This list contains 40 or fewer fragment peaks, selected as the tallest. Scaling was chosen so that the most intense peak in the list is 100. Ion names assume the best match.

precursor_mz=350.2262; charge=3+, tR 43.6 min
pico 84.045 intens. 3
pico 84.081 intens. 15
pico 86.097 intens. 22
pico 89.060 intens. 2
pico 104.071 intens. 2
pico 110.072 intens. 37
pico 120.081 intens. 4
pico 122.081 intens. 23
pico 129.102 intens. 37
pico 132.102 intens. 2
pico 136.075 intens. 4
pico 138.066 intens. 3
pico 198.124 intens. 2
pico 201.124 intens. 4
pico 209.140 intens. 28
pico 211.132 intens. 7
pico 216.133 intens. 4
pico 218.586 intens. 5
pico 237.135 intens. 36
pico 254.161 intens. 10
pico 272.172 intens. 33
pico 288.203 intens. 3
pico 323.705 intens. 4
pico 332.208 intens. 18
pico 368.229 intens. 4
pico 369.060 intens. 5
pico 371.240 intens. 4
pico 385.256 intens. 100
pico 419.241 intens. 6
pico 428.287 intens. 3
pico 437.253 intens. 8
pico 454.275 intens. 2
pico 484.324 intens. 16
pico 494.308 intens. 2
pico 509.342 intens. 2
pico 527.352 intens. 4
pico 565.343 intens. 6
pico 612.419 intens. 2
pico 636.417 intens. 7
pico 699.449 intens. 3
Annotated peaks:
| m/z | ion |
|---|---|
| 132.102 | y1+ +I |
| 288.203 | y2+ +R |
| 385.256 | y3+ +P |
| 484.324 | y4+ +V |
| 612.419 | y5+ +K |
| 699.449 | y6+ +S |
| 237.135 | b2+ +HV |
| 437.253 | b4+ +IS |
| 565.343 | b5+ +K |
| 368.229 | y3-NH3+ |
| 332.208 | b3-H2O+ |
| 419.241 | b4-H2O+ |
| 323.705 | b6-H2O++ |
| 209.140 | a2+ |
| 198.124 | internal-SK-H2O |
| 201.124 | internal-IS |
| 216.133 | internal-SK |
| 254.161 | internal-PR |
| 428.287 | internal-VISK |
| 84.081 | imm K-NH3 |
| 86.097 | imm L/I |
| 110.072 | imm H |
Putative peptide: HVISKVPRI
Certainty: 0.99
Modified residues: none
Molecular formula: C48H85N15O11
Theoretical neutral mass: 1047.6553 Da
Error: +1.4 ppm
Matched intensity: 70%
Backbone bonds with an ion: 7 of 8
From protein: Histone-lysine N-methyltransferase 2A (KMT2A, Q03164)
Position in protein: 2137-2145

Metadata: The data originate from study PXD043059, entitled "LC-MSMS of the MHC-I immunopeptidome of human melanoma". Organism(s): Homo sapiens. Which protease was used? None; the peptides were measured undigested. Mass spectrometer: orbitrap.